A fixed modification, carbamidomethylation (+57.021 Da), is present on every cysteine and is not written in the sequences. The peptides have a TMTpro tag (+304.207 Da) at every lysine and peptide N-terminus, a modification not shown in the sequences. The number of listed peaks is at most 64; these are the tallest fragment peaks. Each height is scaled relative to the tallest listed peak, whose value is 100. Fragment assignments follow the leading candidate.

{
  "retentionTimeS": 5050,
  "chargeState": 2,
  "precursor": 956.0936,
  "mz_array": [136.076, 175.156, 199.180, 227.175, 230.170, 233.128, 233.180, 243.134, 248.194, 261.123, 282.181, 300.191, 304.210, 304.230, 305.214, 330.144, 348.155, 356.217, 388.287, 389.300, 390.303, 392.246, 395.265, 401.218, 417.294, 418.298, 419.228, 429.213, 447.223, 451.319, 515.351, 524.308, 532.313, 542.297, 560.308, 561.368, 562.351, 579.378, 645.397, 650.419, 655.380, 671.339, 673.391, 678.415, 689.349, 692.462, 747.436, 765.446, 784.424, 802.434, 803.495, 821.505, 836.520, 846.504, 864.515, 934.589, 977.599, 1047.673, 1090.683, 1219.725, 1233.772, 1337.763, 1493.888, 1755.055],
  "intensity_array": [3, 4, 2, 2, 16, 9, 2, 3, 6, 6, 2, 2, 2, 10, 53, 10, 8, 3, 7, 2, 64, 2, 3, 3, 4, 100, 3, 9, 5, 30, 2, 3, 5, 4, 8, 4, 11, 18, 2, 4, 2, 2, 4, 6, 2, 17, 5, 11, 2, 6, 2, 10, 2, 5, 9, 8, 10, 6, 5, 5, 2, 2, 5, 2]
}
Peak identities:
mz,ion
451.319,y1
579.378,y2
692.462,y3
821.505,y4
934.589,y5
1047.673,y6
1233.772,y8
1493.888,y10
418.298,b1
515.351,b2
678.415,b3
765.446,b4
864.515,b5
977.599,b6
1090.683,b7
1219.725,b8
561.368,y2-H2O
562.351,y2-NH3
803.495,y4-H2O
846.504,b5-H2O
390.303,a1
650.419,a3
836.520,a5
199.180,internal-LL-CO
227.175,internal-LL
233.128,internal-PY-CO
243.134,internal-LE
261.123,internal-PY
282.181,internal-SVL-H2O
300.191,internal-SVL
330.144,internal-PYS-H2O
348.155,internal-PYS
356.217,internal-LLE
447.223,internal-PYSV
560.308,internal-PYSVL
673.391,internal-PYSVLL
136.076,imm(Y)
305.214,tag ion
Possible peptides:
1. LPYSVLLEIQK 99%
Elemental formula: C78[13C]14H153N15[15N]4O23 | Theoretical neutral mass: 1910.1738 Da | Precursor error: -0.6 ppm | Bonds covered: 10 of 10 | Observed mass: 1910.173 Da | Stretches of unproven order: none

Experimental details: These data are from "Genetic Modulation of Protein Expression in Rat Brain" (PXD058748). The sample is from Rattus norvegicus. Enzyme used for proteolysis: trypsin. Acquisition: HCD on Orbitrap Fusion.